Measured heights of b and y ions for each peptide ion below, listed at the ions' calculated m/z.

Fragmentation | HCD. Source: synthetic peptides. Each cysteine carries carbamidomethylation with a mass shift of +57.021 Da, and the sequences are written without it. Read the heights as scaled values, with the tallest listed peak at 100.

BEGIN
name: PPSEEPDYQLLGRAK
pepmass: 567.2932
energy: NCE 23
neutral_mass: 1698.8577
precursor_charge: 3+
Peak,mz,rel_int,label
1,147.113,6,y(1)
2,195.113,4,b(2)
3,218.150,3,y(2)
4,272.682,15,y(5) 2+
5,282.145,2,b(3)
6,329.224,21,y(6) 2+
7,374.251,2,y(3)
8,393.253,14,y(7) 2+
9,411.187,4,b(4)
10,431.272,73,y(4)
11,474.785,75,y(8) 2+
12,540.230,29,b(5)
13,544.357,100,y(5)
14,580.825,21,y(10) 2+
15,645.346,5,y(11) 2+
16,657.441,71,y(6)
17,709.867,4,y(12) 2+
18,741.865,6,b(13) 2+
19,752.310,84,b(7)
20,777.383,12,b(14) 2+
21,785.499,11,y(7)
22,801.910,70,y(14) 2+
23,915.373,25,b(8)
24,1043.432,37,b(9)
25,1156.516,14,b(10)
END

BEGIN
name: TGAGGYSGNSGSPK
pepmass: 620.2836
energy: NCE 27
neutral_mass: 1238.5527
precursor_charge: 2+
Peak,mz,rel_int,label
1,147.113,2,y(1)
2,159.076,59,b(2)
3,230.114,45,b(3)
4,244.166,33,y(2)
5,287.135,20,b(4)
6,331.198,7,y(3)
7,344.156,10,b(5)
8,388.219,6,y(4)
9,448.709,4,y(9) 2+
10,475.251,7,y(5)
11,477.220,3,y(10) 2+
12,505.731,11,y(11) 2+
13,507.220,16,b(6)
14,541.249,28,y(12) 2+
15,569.760,16,y(13) 2+
16,589.294,6,y(6)
17,594.252,4,b(7)
18,646.315,42,y(7)
19,733.348,100,y(8)
20,765.316,3,b(9)
21,896.411,38,y(9)
22,953.432,42,y(10)
23,996.402,9,b(12)
24,1010.454,73,y(11)
25,1081.491,14,y(12)
26,1138.512,4,y(13)
END

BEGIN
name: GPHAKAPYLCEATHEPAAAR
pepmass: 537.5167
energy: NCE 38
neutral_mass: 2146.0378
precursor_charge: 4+
Peak,mz,rel_int,label
1,155.081,8,b(2)
2,175.119,16,y(1)
3,243.145,13,y(5) 2+
4,246.156,4,y(2)
5,281.658,2,b(6) 2+
6,292.140,12,b(3)
7,317.193,7,y(3)
8,330.185,8,b(7) 2+
9,363.178,10,b(4)
10,376.196,8,y(7) 2+
11,388.230,14,y(4)
12,411.716,5,b(8) 2+
13,426.720,4,y(8) 2+
14,462.238,3,y(9) 2+
15,466.227,1,b(13) 3+
16,468.259,8,b(9) 2+
17,485.283,100,y(5)
18,491.272,5,b(5)
19,496.902,1,y(13) 3+
20,511.914,1,b(14) 3+
21,526.760,6,y(10) 2+
22,529.252,3,y(14) 3+
23,548.274,2,b(10) 2+
24,562.310,12,b(6)
25,606.775,13,y(11) 2+
26,612.795,5,b(11) 2+
27,614.326,23,y(6)
28,619.309,1,y(17) 3+
29,648.314,4,b(12) 2+
30,663.317,13,y(12) 2+
31,698.838,3,b(13) 2+
32,744.849,2,y(13) 2+
33,751.385,13,y(7)
34,793.375,4,y(14) 2+
35,822.426,4,b(8)
36,852.432,8,y(8)
37,923.469,7,y(9)
38,935.510,2,b(9)
39,1052.512,3,y(10)
40,1212.543,2,y(11)
END

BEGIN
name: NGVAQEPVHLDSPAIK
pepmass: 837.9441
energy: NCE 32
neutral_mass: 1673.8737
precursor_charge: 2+
Peak,mz,rel_int,label
1,147.113,19,y(1)
2,172.072,42,b(2)
3,260.197,11,y(2)
4,271.140,70,b(3)
5,331.234,3,y(3)
6,342.177,15,b(4)
7,428.287,14,y(4)
8,440.748,4,y(8) 2+
9,515.319,29,y(5)
10,538.809,15,y(10) 2+
11,599.278,7,b(6)
12,603.330,3,y(11) 2+
13,630.346,13,y(6)
14,667.359,2,y(12) 2+
15,702.878,30,y(13) 2+
16,708.349,3,b(14) 2+
17,743.430,17,y(7)
18,752.412,11,y(14) 2+
19,780.923,3,y(15) 2+
20,880.489,25,y(8)
21,932.458,7,b(9)
22,979.557,4,y(9)
23,1076.610,100,y(10)
24,1160.569,13,b(11)
25,1205.652,31,y(11)
26,1247.601,4,b(12)
27,1333.711,11,y(12)
28,1404.748,32,y(13)
29,1415.691,11,b(14)
30,1528.775,4,b(15)
END

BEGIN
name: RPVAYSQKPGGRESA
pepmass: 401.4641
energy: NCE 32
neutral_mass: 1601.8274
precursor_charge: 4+
Peak,mz,rel_int,label
1,254.161,20,b(2)
2,337.167,6,y(7) 2+
3,353.230,42,b(3)
4,401.214,13,y(8) 2+
5,424.267,45,b(4)
6,508.760,14,y(10) 2+
7,519.252,3,y(5)
8,576.274,7,y(6)
9,587.330,4,b(5)
10,590.291,6,y(11) 2+
11,673.326,100,y(7)
12,801.421,14,y(8)
13,802.421,4,b(7)
END

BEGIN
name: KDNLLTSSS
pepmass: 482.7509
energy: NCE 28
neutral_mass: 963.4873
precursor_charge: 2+
Peak,mz,rel_int,label
1,106.050,100,y(1)
2,193.082,100,y(2)
3,244.129,8,b(2)
4,280.114,28,y(3)
5,292.674,15,b(5) 2+
6,343.198,19,b(6) 2+
7,358.172,6,b(3)
8,381.162,38,y(4)
9,430.230,3,b(8) 2+
10,471.256,41,b(4)
11,494.246,16,y(5)
12,584.340,90,b(5)
13,685.388,64,b(6)
14,772.420,56,b(7)
15,859.452,41,b(8)
END

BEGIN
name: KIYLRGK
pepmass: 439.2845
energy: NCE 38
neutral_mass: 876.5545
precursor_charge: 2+
Peak,mz,rel_int,label
1,147.113,37,y(1)
2,204.134,6,y(2)
3,242.186,7,b(2)
4,473.319,11,y(4)
5,636.383,100,y(5)
6,749.467,63,y(6)
END

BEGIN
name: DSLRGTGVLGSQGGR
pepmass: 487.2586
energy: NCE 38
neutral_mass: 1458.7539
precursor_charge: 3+
Peak,mz,rel_int,label
1,175.119,9,y(1)
2,203.066,1,b(2)
3,209.114,1,y(4) 2+
4,232.140,3,y(2)
5,252.630,1,y(5) 2+
6,281.141,1,y(6) 2+
7,289.162,25,y(3)
8,316.150,1,b(3)
9,337.683,1,y(7) 2+
10,344.175,1,b(7) 2+
11,393.709,1,b(8) 2+
12,417.220,15,y(4)
13,450.251,1,b(9) 2+
14,472.251,6,b(4)
15,504.252,24,y(5)
16,529.273,1,b(5)
17,561.274,100,y(6)
18,572.813,1,y(12) 2+
19,586.307,1,b(12) 2+
20,629.355,2,y(13) 2+
21,630.321,3,b(6)
22,672.871,1,y(14) 2+
23,674.358,25,y(7)
24,687.342,47,b(7)
25,773.426,1,y(8)
26,786.410,47,b(8)
27,830.448,1,y(9)
28,899.495,3,b(9)
29,956.516,2,b(10)
30,1043.548,1,b(11)
END

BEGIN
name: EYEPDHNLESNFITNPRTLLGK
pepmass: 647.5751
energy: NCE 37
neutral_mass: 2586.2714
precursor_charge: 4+
Peak,mz,rel_int,label
1,147.113,26,y(1)
2,204.134,41,y(2)
3,293.113,13,b(2)
4,317.218,12,y(3)
5,392.756,9,y(7) 2+
6,430.302,4,y(4)
7,449.777,8,y(8) 2+
8,500.301,40,y(9) 2+
9,531.350,4,y(5)
10,556.843,19,y(10) 2+
11,630.377,14,y(11) 2+
12,687.399,4,y(12) 2+
13,690.364,3,y(18) 3+
14,730.915,10,y(13) 2+
15,784.504,63,y(7)
16,795.436,5,y(14) 2+
17,898.547,28,y(8)
18,908.999,3,y(16) 2+
19,999.595,100,y(9)
20,1112.679,27,y(10)
21,1259.747,6,y(11)
22,1373.790,4,y(12)
END

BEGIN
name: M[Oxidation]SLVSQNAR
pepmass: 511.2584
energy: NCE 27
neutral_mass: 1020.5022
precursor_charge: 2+
Peak,mz,rel_int,label
1,175.119,3,y(1)
2,235.075,37,b(2)
3,246.156,3,y(2)
4,288.148,1,y(5) 2+
5,337.683,3,y(6) 2+
6,348.159,49,b(3)
7,360.199,7,y(3)
8,394.225,2,y(7) 2+
9,447.227,11,b(4)
10,488.258,12,y(4)
11,534.259,1,b(5)
12,575.290,100,y(5)
13,674.358,84,y(6)
14,787.442,32,y(7)
15,847.398,1,b(8)
16,874.474,14,y(8)
END

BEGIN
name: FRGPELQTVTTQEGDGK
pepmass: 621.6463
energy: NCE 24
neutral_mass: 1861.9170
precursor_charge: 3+
Peak,mz,rel_int,label
1,147.113,3,y(1)
2,204.134,7,y(2)
3,304.177,2,b(2)
4,317.146,1,y(6) 2+
5,319.161,2,y(3)
6,350.692,7,b(6) 2+
7,367.669,5,y(7) 2+
8,376.183,8,y(4)
9,414.722,18,b(7) 2+
10,418.193,10,y(8) 2+
11,465.246,26,b(8) 2+
12,467.727,6,y(9) 2+
13,505.225,10,y(5)
14,514.780,13,b(9) 2+
15,518.251,3,y(10) 2+
16,565.304,15,b(10) 2+
17,582.281,3,y(11) 2+
18,587.294,13,b(5)
19,633.284,15,y(6)
20,638.823,1,y(12) 2+
21,679.857,2,b(12) 2+
22,700.378,18,b(6)
23,734.332,32,y(7)
24,744.378,3,b(13) 2+
25,828.436,21,b(7)
26,830.402,2,b(15) 2+
27,835.379,100,y(8)
28,929.484,17,b(8)
29,934.448,19,y(9)
30,1028.552,11,b(9)
31,1035.495,24,y(10)
32,1129.600,2,b(10)
33,1230.648,1,b(11)
END

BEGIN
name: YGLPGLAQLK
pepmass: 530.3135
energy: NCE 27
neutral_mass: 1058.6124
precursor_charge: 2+
Peak,mz,rel_int,label
1,147.113,1,y(1)
2,221.092,32,b(2)
3,260.197,1,y(2)
4,334.176,12,b(3)
5,363.729,83,y(7) 2+
6,388.255,1,y(3)
7,420.271,10,y(8) 2+
8,431.229,1,b(4)
9,459.293,4,y(4)
10,488.250,1,b(5)
11,572.377,2,y(5)
12,601.334,1,b(6)
13,629.398,9,y(6)
14,672.372,1,b(7)
15,726.451,100,y(7)
16,800.430,1,b(8)
17,839.535,2,y(8)
18,896.556,6,y(9)
19,913.514,1,b(9)
END